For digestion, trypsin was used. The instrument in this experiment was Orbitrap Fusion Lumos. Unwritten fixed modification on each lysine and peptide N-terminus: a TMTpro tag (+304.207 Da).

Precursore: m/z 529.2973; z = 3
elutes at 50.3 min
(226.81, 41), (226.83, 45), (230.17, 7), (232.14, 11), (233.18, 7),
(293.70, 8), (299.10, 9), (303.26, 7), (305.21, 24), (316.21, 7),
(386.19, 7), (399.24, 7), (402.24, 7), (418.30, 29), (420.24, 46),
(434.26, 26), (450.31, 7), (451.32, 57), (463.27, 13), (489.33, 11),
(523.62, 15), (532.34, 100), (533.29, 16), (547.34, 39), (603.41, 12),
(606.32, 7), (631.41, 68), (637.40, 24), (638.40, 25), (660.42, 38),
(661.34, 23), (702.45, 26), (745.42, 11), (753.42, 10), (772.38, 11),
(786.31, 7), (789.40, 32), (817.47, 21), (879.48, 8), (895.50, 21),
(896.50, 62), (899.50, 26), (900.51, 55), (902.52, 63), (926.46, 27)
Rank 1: EIIHQQMGGLR [near certain, 99%]
Mods: only the fixed ones
Elemental formula: C62[13C]7H117N19[15N]2O19S
Calculated monoisotopic mass: 1584.8731 Da
Error: -1.9 ppm
Intensity explained: 25%
Bond coverage: 7 of 10
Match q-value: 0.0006
Neutral mass: 1584.870 Da
Fragment assignments:
- 305.21: cleaved tag
- 399.24: b4(2+)
- 402.24: y4
- 434.26: b1
- 463.27: b5(2+)
- 523.62: p-NH3(3+)
- 533.29: y5
- 547.34: b2
- 660.42: b3
- 661.34: y6
- 772.38: y7-NH3
- 789.40: y7
- 926.46: y8